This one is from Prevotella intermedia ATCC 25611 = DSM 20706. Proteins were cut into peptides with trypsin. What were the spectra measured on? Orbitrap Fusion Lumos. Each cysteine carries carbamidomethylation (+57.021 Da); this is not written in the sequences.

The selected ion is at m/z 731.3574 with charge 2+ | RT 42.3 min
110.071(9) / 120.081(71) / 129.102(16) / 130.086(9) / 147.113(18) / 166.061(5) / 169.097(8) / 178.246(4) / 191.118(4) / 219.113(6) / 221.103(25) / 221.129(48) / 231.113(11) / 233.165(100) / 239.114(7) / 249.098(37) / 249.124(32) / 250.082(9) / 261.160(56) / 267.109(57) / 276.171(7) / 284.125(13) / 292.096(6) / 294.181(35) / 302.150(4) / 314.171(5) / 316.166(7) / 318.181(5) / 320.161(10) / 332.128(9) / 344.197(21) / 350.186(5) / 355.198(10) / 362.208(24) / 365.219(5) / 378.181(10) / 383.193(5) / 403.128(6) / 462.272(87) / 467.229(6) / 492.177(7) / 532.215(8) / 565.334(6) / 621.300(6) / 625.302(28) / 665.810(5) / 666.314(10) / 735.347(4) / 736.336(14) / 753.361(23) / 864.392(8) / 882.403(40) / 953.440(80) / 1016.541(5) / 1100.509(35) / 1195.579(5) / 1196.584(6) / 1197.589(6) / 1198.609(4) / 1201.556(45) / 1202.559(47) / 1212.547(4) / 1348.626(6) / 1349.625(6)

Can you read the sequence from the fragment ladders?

Precursor: m/z 731.3574; charge: 2+; neutral mass: 1460.700 Da.

y series read C-terminus first; origin at water plus a proton (19.018):
y1 147.113: +128.095 = K
y2 294.181: +147.068 = F
y3 365.219: +71.038 = A
y4 462.272: +97.053 = P
y5 625.302: +163.030 = M(+31.99)
y6 753.361: +128.059 = Q
y7 882.403: +129.042 = E
y8 953.440: +71.037 = A
y9 1100.509: +147.069 = F
y10 1201.556: +101.047 = T
y11 1348.626: +147.070 = F
Gap between the last y ion and the whole peptide (MH+): 113.08 = L/I

Take a proton (1.007) as the start and read the b series from the N-terminus:
b2 261.160: +260.153 = a gap that could be F + L/I
b3 362.208: +101.048 = T

The peptide matched here is IFTFAEQM[Dioxidation]PAFK; its mass is calculated as 1460.701 Da. The ladders do not distinguish L from I.

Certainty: 90%
Fragment annotation: F immonium = 120.081; y1-18 = 129.102; y1-17 = 130.086; y1 = 147.113; PA internal = 169.097; FA-28 internal = 191.118; FA internal = 219.113; FT-28 internal = 221.129; FT-18 internal = 231.113; a2 = 233.165; FT internal = 249.124; b2 = 261.160; y2-18 = 276.171; QM[Dioxidation] internal = 292.096; y2 = 294.181; TFA-18 internal = 302.150; PAF internal = 316.166; TFA internal = 320.161; M[Dioxidation]PA internal = 332.128; b3-18 = 344.197; b3 = 362.208; y3 = 365.219; y4 = 462.272; FTFA internal = 467.229; AEQM[Dioxidation] internal = 492.177; y5 = 625.302; y11-18^2+ = 665.810; y6-17 = 736.336; y6 = 753.361; y7-18 = 864.392; y7 = 882.403; y8 = 953.440; y9 = 1100.509; y10 = 1201.556; y10 iso1 = 1202.559; y11 = 1348.626; y11 iso1 = 1349.625